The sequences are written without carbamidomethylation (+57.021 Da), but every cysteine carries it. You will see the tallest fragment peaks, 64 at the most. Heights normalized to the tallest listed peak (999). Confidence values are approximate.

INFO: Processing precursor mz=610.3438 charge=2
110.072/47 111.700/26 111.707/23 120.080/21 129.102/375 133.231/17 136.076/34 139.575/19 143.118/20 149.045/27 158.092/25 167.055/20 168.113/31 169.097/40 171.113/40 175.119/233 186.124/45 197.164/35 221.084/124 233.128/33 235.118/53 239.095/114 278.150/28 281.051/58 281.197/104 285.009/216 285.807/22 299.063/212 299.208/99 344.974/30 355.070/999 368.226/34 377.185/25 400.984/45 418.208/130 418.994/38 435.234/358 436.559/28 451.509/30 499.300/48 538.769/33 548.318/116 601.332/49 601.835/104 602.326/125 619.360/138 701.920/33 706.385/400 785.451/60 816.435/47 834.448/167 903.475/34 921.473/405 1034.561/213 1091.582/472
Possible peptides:
- KGLSQSALPYR, 99%
Mods: none | Calculated mass: 1218.6721 Da | Explained intensity: 56% | Species: Homo sapiens | Measured neutral mass: 1218.673 Da
Fragment ions: Y immonium at 136.076 | internal GL-CO at 143.118 | y1-NH3 at 158.092 | b2-H2O at 168.113 | b2-NH3 at 169.097 | internal GL at 171.113 | y1 at 175.119 | b2 at 186.124 | b3-H2O at 281.197 | b3 at 299.208 | b4-H2O at 368.226 | y3-NH3 at 418.208 | y3 at 435.234 | y4 at 548.318 | b6 at 601.332 | parent-NH3++ at 601.835 | y5-NH3 at 602.326 | y5 at 619.360 | y6 at 706.385 | b8 at 785.451 | y7-H2O at 816.435 | y7 at 834.448 | y8-H2O at 903.475 | y8 at 921.473 | y9 at 1034.561 | y10 at 1091.582

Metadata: The specimen is from Homo sapiens. Fragment ions were generated by HCD.